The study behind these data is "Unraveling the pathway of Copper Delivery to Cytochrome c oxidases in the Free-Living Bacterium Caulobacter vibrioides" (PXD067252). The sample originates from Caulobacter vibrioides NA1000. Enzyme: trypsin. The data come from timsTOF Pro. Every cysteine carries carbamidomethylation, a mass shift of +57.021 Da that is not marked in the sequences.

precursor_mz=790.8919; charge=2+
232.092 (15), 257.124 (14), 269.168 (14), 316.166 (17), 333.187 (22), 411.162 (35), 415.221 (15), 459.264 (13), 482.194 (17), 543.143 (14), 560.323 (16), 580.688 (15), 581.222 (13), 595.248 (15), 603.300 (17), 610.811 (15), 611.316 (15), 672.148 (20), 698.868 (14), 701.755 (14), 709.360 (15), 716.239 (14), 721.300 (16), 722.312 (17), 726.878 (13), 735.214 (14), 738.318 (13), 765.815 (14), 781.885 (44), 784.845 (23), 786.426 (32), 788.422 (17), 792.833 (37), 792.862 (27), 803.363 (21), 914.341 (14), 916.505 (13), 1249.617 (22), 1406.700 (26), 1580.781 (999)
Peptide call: EGHSAGQKPEGAVWK (very likely, 90%)
PTMs: none | Monoisotopic mass: 1579.7743 Da | Error: -3.2 ppm | Share of listed intensity explained: 69% | Bonds covered: 5 of 14 | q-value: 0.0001 | Source protein: FAD/FMN-containing dehydrogenase (CCNA_03500, A0A0H3CD86) | Location: 332-346 | Organism: Caulobacter vibrioides | Stretches of unproven order: E1-S4, G6-K8, P9-E10, G11-V13, W14-K15
Ions assigned:
- y2-NH3, 316.17
- y2, 333.19
- b4, 411.16
- b5, 482.19
- y5, 560.32
- p-H2O^2, 781.89
- y7, 786.43
- p, 1580.78